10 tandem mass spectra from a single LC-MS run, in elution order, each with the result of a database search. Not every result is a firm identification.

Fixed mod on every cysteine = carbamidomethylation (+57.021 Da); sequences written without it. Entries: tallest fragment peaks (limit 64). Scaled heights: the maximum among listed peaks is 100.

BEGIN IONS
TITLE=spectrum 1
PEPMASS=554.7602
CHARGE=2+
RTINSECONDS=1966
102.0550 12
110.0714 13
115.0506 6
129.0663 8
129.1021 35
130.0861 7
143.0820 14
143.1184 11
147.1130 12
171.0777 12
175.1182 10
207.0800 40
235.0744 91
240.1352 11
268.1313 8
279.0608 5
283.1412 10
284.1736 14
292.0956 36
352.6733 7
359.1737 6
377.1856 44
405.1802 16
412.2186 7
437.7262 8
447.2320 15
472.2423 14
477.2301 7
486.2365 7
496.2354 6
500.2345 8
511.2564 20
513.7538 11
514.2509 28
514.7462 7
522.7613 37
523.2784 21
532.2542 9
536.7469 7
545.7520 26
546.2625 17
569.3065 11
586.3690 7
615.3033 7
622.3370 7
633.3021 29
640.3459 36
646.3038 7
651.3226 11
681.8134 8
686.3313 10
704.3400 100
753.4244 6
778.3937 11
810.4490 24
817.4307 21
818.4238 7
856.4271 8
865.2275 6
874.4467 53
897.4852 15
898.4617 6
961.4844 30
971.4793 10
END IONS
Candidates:
* M[Oxidation]SGIATM[Oxidation]THK 99%
Modified residues: oxidation on M1 and oxidation on M7
Precursor mass error: +0.5 ppm
Residues the ladder does not order: M7-T8
Explained peaks:
110.0714: imm. H
129.1021: y1-H2O
130.0861: y1-NH3
147.1130: y1
171.0777: b2-CH4SO
207.0800: a2
235.0744: b2
284.1736: y2
292.0956: b3
352.6733: y6^2
377.1856: a4
405.1802: b4
412.2186: b5-CH4SO
437.7262: y8^2
522.7613: precursor-CH4SO^2
532.2542: y4
545.7520: precursor-H2O^2
569.3065: y5-CH4SO
633.3021: y5
640.3459: y6-CH4SO
686.3313: y6-H2O
704.3400: y6
753.4244: y7-CH4SO
810.4490: y8-CH4SO
817.4307: y7
856.4271: y8-H2O
874.4467: y8
897.4852: y9-CH4SO
961.4844: y9

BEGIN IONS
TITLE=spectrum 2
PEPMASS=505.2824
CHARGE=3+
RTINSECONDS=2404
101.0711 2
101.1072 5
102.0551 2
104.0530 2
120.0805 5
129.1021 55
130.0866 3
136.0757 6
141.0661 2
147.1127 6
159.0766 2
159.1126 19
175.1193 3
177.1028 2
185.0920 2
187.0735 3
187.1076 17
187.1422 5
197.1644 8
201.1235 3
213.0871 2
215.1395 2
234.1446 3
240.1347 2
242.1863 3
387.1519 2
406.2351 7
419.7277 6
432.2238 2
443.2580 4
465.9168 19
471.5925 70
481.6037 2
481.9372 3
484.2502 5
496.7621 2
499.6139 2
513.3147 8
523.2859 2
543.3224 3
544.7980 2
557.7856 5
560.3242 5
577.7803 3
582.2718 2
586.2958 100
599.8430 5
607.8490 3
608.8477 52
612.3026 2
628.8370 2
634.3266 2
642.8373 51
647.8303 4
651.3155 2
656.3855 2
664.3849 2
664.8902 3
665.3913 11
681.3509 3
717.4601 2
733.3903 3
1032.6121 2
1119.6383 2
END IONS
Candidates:
* ADLEKEVALRNQK 45%
* ADLEKEVAIRNQK 45%
Explained peaks, taking the likeliest candidate:
101.0711: imm. Q
101.1072: imm. K
102.0551: imm. E
129.1021: y1-H2O
130.0866: y1-NH3
147.1127: y1
159.0766: a2
187.0735: b2
406.2351: y7-NH3^2
443.2580: y11^3
481.6037: y12^3
481.9372: y12^3 M+1
499.6139: precursor-NH3^3
543.3224: y9^2
607.8490: y10^2
664.3849: y11^2

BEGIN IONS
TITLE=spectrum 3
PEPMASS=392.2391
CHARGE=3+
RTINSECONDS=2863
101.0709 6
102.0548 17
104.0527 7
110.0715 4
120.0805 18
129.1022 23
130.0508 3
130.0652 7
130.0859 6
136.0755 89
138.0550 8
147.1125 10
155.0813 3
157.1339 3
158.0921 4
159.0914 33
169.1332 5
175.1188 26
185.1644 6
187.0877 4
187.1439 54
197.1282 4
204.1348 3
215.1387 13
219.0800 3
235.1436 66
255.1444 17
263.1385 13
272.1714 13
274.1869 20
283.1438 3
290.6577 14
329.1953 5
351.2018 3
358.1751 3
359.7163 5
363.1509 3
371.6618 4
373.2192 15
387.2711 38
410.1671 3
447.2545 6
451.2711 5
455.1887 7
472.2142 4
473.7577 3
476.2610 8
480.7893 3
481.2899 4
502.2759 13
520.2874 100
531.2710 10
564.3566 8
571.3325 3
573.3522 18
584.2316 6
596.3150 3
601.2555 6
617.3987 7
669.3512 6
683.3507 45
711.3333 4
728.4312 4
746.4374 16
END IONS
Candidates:
* TITLETGKLAK 70%
* TITIETGKLAK 20%
Explained peaks, taking the likeliest candidate:
102.0548: imm. E
129.1022: y1-H2O
130.0859: y1-NH3
147.1125: y1
187.1439: a2
197.1282: b2-H2O
215.1387: b2
480.7893: y9^2
481.2899: y9^2 M+1
617.3987: y6
728.4312: y7-H2O
746.4374: y7
Probably mixed in: KDNNEWLVR (3+, m/z 391.87): y1 175.1188, y2 274.1869, y3 387.2711, b4 472.2142, y4 573.3522, b5 601.2555

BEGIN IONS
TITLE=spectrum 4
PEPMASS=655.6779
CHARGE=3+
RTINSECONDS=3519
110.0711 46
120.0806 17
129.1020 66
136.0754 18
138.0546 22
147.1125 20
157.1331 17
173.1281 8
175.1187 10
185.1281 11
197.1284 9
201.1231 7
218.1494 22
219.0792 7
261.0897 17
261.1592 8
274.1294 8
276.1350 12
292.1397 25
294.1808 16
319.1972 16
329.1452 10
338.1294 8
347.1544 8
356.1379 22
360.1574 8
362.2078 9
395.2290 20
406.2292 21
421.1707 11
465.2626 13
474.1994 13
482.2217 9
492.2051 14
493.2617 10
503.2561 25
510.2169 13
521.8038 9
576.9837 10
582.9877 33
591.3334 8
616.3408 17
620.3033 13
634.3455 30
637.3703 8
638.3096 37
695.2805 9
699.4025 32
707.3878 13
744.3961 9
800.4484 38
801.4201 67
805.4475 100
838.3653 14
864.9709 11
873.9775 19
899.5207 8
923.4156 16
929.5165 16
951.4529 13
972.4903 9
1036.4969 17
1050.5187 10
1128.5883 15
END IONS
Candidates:
* AM[Oxidation]HPVLEELKGQIGEAAR 99%
Modified residues: oxidation on M2
Precursor mass error: -1.6 ppm
Residues the ladder does not order: A1-M2, P4-V5, L6-E8, G14-A17
Explained peaks:
110.0711: imm. H
175.1187: y1
219.0792: b2
292.1397: b3-CH4SO
329.1452: int GEAA
338.1294: b3-H2O
356.1379: b3
465.2626: y9^2
503.2561: y5
521.8038: y10^2
582.9877: y16^3
616.3408: y6
634.3455: precursor-CH4SO^3
707.3878: y13^2
744.3961: y7
801.4201: y8
805.4475: y15^2
864.9709: y16-H2O^2
873.9775: y16^2
929.5165: y9
Probably mixed in: MEVLNAEEYGR (2+, m/z 655.81): b2 261.0897, b3 360.1574, y7 838.3653, y8 951.4529, y9 1050.5187

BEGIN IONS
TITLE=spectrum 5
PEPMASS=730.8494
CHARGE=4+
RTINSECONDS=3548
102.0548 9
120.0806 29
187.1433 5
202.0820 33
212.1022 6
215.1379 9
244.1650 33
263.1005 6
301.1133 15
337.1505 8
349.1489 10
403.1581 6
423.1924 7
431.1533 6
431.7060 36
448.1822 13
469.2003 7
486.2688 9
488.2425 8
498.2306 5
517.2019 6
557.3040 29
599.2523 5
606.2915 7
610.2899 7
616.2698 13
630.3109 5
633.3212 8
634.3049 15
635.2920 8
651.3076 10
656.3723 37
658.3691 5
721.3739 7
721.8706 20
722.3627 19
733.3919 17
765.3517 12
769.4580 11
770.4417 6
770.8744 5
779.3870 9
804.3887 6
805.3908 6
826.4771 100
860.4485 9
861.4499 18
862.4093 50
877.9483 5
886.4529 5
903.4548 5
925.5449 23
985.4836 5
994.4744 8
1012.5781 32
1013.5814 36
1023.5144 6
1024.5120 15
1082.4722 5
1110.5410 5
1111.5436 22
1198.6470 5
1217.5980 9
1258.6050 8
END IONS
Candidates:
* ITNAGVLESHPHDVSITSEAPNYSRPE 90%
Modified residues: none
Precursor mass error: -10.7 ppm
Taxon: Bacteroides intestinalis
Residues the ladder does not order: I1-T2, N3-S15, I16-T17, S18-E19, S24-E27
Explained peaks:
102.0548: imm. E
187.1433: a2
215.1379: b2
423.1924: y7-NH3^2
431.7060: y7^2
488.2425: y4
651.3076: y5
765.3517: y6
770.8744: b15-NH3^2
779.3870: b15^2
862.4093: y7
877.9483: b17-NH3^2
886.4529: b17^2
985.4836: b19-H2O^2
994.4744: b19^2
Probably mixed in: SNFSYQVEEVTR (2+, m/z 729.85): b2 202.0820, b3 349.1489, y5 633.3212, y7 860.4485, y8 1023.5144, y9 1110.5410

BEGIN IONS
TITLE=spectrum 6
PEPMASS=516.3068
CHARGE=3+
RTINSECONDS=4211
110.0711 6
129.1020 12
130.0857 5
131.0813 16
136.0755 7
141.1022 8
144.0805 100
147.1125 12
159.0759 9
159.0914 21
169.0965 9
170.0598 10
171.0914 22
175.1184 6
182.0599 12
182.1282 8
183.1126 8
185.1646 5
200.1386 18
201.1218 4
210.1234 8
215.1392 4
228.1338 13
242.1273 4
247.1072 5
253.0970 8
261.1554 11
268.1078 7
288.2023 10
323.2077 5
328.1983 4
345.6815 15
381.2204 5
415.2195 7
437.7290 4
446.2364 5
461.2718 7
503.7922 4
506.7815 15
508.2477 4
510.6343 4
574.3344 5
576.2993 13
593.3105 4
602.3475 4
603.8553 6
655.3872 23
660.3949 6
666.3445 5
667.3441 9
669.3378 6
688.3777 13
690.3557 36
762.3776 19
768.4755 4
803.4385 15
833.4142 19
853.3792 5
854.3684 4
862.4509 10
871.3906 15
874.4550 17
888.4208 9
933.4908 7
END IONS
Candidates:
* QVISITHLPQIAAR 90%
Modified residues: none
Precursor mass error: -0.3 ppm
Residues the ladder does not order: Q1-V2, S4-I5, T6-H7, P9-A13
Explained peaks:
110.0711: imm. H
175.1184: y1
200.1386: a2
210.1234: b2-H2O
228.1338: b2
323.2077: b3-H2O
328.1983: y6^2
381.2204: b7-H2O^2
503.7922: y9^2
510.6343: precursor-NH3^3
603.8553: y11^2
655.3872: y6
660.3949: y12^2
768.4755: y7

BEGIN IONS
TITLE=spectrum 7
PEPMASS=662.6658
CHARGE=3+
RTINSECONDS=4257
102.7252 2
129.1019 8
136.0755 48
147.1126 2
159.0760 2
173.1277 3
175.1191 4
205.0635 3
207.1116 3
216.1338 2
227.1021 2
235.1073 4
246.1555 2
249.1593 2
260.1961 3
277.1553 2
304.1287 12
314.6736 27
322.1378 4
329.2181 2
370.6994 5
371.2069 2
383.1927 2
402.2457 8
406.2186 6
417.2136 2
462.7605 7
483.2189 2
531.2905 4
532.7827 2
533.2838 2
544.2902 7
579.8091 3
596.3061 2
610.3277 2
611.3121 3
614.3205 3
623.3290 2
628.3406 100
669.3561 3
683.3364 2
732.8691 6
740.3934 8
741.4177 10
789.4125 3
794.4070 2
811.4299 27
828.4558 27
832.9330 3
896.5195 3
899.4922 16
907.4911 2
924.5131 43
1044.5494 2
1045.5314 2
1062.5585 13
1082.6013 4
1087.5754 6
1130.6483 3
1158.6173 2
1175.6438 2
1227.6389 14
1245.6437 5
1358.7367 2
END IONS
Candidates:
* TGYSIGGFDADKIQGTDLK 90%
Modified residues: none
Precursor mass error: +0.7 ppm
Residues the ladder does not order: T1-G2, G6-D17
Explained peaks:
129.1019: y1-H2O
136.0755: imm. Y
147.1126: y1
159.0760: b2
260.1961: y2
304.1287: b3-H2O
322.1378: b3
732.8691: y14^2
789.4125: y15^2
832.9330: y16^2
Probably mixed in: KLSPENAAIYASLPEGVAR (3+, m/z 662.69): y1 175.1191, y2 246.1555, b3 329.2181, y4 402.2457, y5 531.2905, y6 628.3406, b6 669.3561, b7 740.3934, b8 811.4299, y8 828.4558, y9 899.4922, b9 924.5131, y10 1062.5585, b10 1087.5754, b11 1158.6173, y11 1175.6438, b12 1245.6437, b13 1358.7367

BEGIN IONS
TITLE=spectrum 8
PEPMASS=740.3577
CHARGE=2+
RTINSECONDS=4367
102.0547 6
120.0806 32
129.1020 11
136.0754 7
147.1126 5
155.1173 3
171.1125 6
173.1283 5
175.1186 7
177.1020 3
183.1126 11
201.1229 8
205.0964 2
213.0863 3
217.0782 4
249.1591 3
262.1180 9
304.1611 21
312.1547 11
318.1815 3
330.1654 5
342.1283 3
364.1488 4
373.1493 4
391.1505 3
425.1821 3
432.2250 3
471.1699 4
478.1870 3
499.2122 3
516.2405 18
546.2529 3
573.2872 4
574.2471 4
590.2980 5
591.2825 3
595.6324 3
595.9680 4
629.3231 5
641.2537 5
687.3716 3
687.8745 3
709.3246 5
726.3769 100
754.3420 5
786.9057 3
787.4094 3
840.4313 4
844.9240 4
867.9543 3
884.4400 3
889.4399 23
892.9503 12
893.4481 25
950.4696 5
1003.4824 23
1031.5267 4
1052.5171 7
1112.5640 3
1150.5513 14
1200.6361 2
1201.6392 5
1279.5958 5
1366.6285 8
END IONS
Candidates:
* ISEFNYPLPDER 99%
Modified residues: none
Precursor mass error: -2.2 ppm
Residues the ladder does not order: P9-D10
Explained peaks:
102.0547: imm. E
120.0806: imm. F
136.0754: imm. Y
173.1283: a2
175.1186: y1
183.1126: b2-H2O
201.1229: b2
213.0863: int PD
262.1180: int FN
304.1611: y2
312.1547: b3-H2O
330.1654: b3
342.1283: int PDE
364.1488: int SEF
425.1821: int FNY
499.2122: y4-NH3
516.2405: y4
574.2471: b5-NH3
591.2825: b5
629.3231: y5
726.3769: y6
754.3420: b6
889.4399: y7
1003.4824: y8
1150.5513: y9
1279.5958: y10
1366.6285: y11

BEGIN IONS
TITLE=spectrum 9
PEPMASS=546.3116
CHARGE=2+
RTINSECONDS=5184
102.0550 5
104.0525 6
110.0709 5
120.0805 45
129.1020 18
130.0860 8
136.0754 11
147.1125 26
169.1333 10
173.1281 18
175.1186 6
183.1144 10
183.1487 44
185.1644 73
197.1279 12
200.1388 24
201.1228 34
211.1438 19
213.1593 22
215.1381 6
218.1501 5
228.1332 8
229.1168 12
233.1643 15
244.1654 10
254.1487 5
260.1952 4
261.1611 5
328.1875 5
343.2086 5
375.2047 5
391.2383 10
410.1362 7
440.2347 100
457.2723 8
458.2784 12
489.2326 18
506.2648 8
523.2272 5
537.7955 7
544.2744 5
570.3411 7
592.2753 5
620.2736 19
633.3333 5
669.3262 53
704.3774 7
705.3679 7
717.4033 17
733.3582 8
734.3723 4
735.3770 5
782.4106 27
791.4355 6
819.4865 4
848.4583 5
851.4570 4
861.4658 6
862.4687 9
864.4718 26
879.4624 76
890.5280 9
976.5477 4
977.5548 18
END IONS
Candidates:
* VLPIYDMIK 99%
Modified residues: none
Precursor mass error: -0.9 ppm
Residues the ladder does not order: V1-L2
Explained peaks:
104.0525: imm. M
129.1020: y1-H2O
130.0860: y1-NH3
136.0754: imm. Y
147.1125: y1
183.1487: int LP-CO
185.1644: a2
211.1438: int LP
213.1593: b2
260.1952: y2
391.2383: y3
410.1362: int YDM
440.2347: y7^2
489.2326: y4-NH3
506.2648: y4
537.7955: precursor-NH3^2
620.2736: int PIYDM
669.3262: y5
733.3582: int PIYDMI
782.4106: y6
879.4624: y7

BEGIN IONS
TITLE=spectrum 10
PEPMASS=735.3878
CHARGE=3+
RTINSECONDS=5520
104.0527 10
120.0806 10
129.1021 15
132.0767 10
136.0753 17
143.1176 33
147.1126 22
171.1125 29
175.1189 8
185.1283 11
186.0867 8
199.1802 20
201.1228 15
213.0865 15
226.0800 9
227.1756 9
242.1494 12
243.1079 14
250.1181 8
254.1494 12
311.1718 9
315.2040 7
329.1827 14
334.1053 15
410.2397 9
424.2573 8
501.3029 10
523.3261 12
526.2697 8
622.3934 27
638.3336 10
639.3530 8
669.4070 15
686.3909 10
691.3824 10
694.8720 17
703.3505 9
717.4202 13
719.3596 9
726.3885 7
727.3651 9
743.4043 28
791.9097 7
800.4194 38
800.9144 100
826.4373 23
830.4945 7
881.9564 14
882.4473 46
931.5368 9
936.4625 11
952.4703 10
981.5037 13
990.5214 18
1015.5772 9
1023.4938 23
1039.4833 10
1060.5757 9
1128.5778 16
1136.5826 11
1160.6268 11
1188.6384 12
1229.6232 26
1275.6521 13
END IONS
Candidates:
* GIASLYPDINGLSALKEEASR 90%
Modified residues: none
Precursor mass error: -3.1 ppm
Taxon: Bacteroides intestinalis
Residues the ladder does not order: G1-I2, P7-N10, G11-L12, S13-S20
Explained peaks:
136.0753: imm. Y
143.1176: a2
171.1125: b2
175.1189: y1
242.1494: b3
311.1718: b4-H2O
329.1827: b4
424.2573: b5-H2O
791.9097: y15-NH3^2
800.4194: y15^2
881.9564: y16^2
990.5214: y9
1160.6268: y11

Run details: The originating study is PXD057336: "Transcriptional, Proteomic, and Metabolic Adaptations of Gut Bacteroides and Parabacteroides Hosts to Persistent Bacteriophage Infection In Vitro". Proteolysis: trypsin. Measured on Orbitrap Exploris 480 (HCD).